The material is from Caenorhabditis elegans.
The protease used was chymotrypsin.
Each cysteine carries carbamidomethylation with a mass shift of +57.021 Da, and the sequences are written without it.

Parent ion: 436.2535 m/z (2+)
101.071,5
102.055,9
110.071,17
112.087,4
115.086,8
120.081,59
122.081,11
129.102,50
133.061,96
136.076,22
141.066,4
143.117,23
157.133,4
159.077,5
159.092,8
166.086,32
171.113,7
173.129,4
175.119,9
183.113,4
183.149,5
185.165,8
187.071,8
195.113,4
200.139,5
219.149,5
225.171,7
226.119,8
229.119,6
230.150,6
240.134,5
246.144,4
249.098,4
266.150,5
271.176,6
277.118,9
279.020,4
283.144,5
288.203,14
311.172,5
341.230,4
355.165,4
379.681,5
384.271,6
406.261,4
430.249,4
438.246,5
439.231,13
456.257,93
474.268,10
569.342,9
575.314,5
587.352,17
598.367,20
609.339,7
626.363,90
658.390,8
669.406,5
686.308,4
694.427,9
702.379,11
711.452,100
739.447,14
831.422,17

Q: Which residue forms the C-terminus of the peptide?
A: The residue is asparagine (N).

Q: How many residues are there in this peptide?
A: Number of residues: 8.

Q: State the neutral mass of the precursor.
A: 870.492 Da, calculated as (m/z − 1.00728) × 2.

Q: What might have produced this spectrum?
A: RLADIGLN [near certain]

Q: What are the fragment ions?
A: immonium R-NH3 = 112.087; y1 = 133.061; y2-NH3 = 229.119; y2 = 246.144; b3 = 341.230; b4-H2O = 438.246; b4-NH3 = 439.231; b4 = 456.257; b5 = 569.342; a6 = 598.367; b6-NH3 = 609.339; b6 = 626.363; a7 = 711.452; b7 = 739.447

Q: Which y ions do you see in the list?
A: y1 and y2.

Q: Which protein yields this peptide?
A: Probable 3-hydroxyacyl-CoA dehydrogenase B0272.3 (B0272.3, P41938), residues 147 to 154.